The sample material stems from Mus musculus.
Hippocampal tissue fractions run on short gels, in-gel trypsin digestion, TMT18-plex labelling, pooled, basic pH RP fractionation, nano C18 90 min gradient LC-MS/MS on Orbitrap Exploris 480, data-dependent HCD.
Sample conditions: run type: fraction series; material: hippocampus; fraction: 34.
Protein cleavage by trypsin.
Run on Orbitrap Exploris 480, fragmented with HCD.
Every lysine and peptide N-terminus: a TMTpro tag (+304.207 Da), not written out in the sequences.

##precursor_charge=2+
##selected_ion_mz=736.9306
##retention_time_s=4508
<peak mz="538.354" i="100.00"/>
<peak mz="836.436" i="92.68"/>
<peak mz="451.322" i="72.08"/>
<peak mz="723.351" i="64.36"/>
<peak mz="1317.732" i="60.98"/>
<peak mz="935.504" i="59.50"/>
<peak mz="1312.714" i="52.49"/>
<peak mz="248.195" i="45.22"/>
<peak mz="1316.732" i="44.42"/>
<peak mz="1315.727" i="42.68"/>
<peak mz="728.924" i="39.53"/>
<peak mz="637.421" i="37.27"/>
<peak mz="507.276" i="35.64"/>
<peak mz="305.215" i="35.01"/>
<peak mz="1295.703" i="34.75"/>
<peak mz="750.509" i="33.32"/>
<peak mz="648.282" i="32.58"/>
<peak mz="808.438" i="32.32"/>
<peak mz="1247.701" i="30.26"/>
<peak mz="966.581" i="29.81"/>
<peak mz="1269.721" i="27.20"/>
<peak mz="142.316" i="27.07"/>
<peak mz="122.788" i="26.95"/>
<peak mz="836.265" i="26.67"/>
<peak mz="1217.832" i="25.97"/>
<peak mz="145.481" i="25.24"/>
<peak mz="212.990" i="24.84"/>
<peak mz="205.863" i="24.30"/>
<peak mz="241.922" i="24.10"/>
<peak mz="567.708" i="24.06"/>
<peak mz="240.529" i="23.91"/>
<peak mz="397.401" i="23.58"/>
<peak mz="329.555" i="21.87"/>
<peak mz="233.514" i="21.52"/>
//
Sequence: SDSELVSK
Match probability: 99%
Modifications: only the fixed ones
Monoisotopic mass: 1471.8379 Da
Intensity explained: 45%
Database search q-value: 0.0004
Measured neutral mass: 1471.847 Da
Interpreted peaks: y2 = 538.354 | b5 = 836.436 | y1 = 451.322 | b4 = 723.351 | b6 = 935.504 | y3 = 637.421 | b2 = 507.276 | intact tag = 305.215 | y4 = 750.509 | a5 = 808.438 | y6 = 966.581